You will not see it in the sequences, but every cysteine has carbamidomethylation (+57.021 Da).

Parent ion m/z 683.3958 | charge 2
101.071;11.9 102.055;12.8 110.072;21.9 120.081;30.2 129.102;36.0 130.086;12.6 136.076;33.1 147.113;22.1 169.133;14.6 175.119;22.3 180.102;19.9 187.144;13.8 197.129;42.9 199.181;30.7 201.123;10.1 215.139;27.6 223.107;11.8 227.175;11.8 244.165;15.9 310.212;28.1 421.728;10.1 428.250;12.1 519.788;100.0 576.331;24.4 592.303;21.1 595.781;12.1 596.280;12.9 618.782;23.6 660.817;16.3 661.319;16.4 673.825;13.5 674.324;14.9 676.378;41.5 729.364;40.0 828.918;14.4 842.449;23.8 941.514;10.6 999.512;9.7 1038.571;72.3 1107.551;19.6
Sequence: ITLPVLHSATASR, probability 99%
PTMs: none | Calculated monoisotopic mass: 1364.7776 Da | Cleavages seen: 7 of 12 | Protein match: Galactoside alpha-(1,2)-fucosyltransferase 2 (FUT2, Q10981) | Observed mass: 1364.777 Da
Fragment annotation: y1 at 175.12 | y6 at 592.30 | y7 at 729.36 | y8 at 842.45 | y8++ at 421.73 | y9 at 941.51 | y10 at 1038.57 | y10++ at 519.79 | y11++ at 576.33 | b2 at 215.14 | b2-H2O at 197.13 | b3-H2O at 310.21 | a2 at 187.14 | immonium H at 110.07

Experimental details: The sample is from Homo sapiens. Sample conditions: material: saliva; clinical group: healthy; fraction: 8. The digesting enzyme was trypsin. Which fragmentation method? HCD.